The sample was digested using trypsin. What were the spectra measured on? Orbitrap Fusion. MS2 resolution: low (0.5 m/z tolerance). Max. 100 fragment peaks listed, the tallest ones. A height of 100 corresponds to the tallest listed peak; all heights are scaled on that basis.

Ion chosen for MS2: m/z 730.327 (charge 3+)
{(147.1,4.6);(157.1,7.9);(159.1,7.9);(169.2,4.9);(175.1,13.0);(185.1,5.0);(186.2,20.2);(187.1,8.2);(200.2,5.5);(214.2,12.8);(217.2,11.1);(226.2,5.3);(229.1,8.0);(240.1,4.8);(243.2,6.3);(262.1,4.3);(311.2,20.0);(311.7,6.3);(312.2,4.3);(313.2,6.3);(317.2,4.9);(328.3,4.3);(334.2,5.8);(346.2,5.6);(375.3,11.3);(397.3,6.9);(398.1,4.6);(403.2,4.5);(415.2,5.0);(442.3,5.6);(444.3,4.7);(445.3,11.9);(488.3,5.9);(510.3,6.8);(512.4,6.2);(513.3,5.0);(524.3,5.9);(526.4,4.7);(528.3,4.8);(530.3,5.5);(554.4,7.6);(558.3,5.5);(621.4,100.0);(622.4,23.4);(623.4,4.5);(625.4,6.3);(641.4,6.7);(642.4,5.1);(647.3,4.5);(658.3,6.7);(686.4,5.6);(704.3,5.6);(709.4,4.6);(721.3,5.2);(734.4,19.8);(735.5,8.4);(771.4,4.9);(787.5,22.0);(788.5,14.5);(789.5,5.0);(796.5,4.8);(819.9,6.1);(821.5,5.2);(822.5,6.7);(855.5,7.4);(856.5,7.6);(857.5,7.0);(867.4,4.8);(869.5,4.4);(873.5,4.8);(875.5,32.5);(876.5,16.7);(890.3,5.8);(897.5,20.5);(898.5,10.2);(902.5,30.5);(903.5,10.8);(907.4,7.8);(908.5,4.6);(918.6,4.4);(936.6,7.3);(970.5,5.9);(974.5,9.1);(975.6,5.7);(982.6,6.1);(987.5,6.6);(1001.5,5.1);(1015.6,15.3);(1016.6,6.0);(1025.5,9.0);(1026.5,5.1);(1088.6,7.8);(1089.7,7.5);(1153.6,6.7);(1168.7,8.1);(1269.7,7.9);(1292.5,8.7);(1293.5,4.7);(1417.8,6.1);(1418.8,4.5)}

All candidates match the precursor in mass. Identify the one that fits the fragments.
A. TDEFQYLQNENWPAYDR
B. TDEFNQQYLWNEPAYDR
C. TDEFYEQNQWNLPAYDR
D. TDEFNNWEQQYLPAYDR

D; TDEFNNWEQQYLPAYDR. Ion matches (b and y): 9 for A, 9 for B, 7 for C and 15 for D.

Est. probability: 0.99
Peaks accounted for: 175.1 [y1], 524.3 [y4], 621.4 [y5], 311.2 [y5(2+)], 734.4 [y6], 897.5 [y7], 1025.5 [y8], 1153.6 [y9], 217.2 [b2], 346.2 [b3], 721.3 [b6], 907.4 [b7], 1292.5 [b10], 704.3 [b6-17], 890.3 [b7-17], 159.1 [Imm-W], 622.4 [y5 iso1], 735.5 [y6 iso1], 898.5 [y7 iso1], 908.5 [b7 iso1], 1026.5 [y8 iso1], 1293.5 [b10 iso1]